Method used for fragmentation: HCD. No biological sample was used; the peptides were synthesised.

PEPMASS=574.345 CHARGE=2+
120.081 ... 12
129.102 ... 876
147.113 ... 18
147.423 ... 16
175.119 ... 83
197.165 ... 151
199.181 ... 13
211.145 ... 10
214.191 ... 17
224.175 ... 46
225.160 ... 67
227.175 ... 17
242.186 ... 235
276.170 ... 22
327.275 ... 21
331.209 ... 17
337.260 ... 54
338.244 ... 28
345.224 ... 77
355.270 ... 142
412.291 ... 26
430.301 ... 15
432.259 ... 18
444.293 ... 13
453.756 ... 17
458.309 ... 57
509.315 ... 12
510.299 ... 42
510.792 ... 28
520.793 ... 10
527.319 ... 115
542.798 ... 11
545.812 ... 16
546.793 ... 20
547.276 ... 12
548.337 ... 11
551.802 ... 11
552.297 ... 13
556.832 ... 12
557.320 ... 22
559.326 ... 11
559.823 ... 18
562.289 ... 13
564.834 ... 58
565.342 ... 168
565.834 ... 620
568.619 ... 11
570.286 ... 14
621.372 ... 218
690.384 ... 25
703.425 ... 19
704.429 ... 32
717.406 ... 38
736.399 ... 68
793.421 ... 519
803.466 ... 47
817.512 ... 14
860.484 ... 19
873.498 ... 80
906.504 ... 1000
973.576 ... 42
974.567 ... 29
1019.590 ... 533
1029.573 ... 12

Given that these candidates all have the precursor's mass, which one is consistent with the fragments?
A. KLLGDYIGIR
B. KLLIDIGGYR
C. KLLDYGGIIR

KLLGDYIGIR, labeled A. How many b and y ions match? 18 for A, 9 for B and 12 for C.

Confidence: 99%
Explained peaks: y1 at 175.12 | y3 at 345.22 | y4 at 458.31 | y5 at 621.37 | y6 at 736.40 | y7 at 793.42 | y8 at 906.50 | y8++ at 453.76 | y9 at 1019.59 | y9++ at 510.30 | b2 at 242.19 | b3 at 355.27 | b4 at 412.29 | b5 at 527.32 | b6 at 690.38 | b7 at 803.47 | b8 at 860.48 | b9 at 973.58 | b2-H2O at 224.18 | b2-NH3 at 225.16 | b3-H2O at 337.26 | b3-NH3 at 338.24 | a2 at 214.19 | a3 at 327.28 | prec-H2O++ at 565.34 | prec-NH3++ at 565.83 | internal LL-CO at 199.18 | internal LL at 227.18